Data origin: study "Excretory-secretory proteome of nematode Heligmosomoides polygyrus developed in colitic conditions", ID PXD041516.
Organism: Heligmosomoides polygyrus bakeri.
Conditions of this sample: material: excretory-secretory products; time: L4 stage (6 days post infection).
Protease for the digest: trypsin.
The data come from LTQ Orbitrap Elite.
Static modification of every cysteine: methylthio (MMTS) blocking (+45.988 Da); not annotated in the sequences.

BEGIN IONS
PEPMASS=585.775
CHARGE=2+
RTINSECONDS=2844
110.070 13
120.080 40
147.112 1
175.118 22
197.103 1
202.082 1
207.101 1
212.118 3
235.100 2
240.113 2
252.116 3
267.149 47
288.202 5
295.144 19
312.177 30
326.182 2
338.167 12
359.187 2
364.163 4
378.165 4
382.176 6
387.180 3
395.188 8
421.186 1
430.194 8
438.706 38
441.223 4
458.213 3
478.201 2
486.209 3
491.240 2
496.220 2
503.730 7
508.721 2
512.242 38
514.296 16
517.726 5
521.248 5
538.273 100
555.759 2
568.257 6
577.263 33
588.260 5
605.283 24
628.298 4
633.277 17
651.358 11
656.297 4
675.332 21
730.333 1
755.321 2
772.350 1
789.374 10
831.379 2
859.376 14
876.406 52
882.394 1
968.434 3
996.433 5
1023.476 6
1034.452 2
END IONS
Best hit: FFSNHPEHR
Confidence in the match: 0.99
Alternative assignments: none close
Modified residues: none
Elemental formula: C53H71N17O14
Matched intensity: 86%
Protein match: GLOBIN domain-containing protein (HPBE_LOCUS15075, A0A183G1J6)
Position in protein: 54-62
Species: Heligmosomoides polygyrus
Interpreted peaks: 538.27 y4; 876.41 y7; 267.15 a2; 120.08 imm F; 438.71 y7 2+; 512.24 y8 2+; 577.26 precursor-NH3 2+; 312.18 y2; 605.28 a5; 175.12 y1; 675.33 y5; 295.14 b2; 633.28 b5; 859.38 b7; 110.07 imm H; 338.17 y5 2+; 789.37 y6; 430.19 b7 2+; 395.19 y6 2+; 503.73 y8-NH3 2+; 382.18 b3; 1023.48 y8; 521.25 y4-NH3; 996.43 b8; 364.16 b3-H2O; 441.22 y3; 486.21 int FSNH; 968.43 a8; 478.20 int NHPE; 496.22 b4; 831.38 a7; 421.19 b7-H2O 2+; 202.08 int SN; 730.33 b6; 772.35 y6-NH3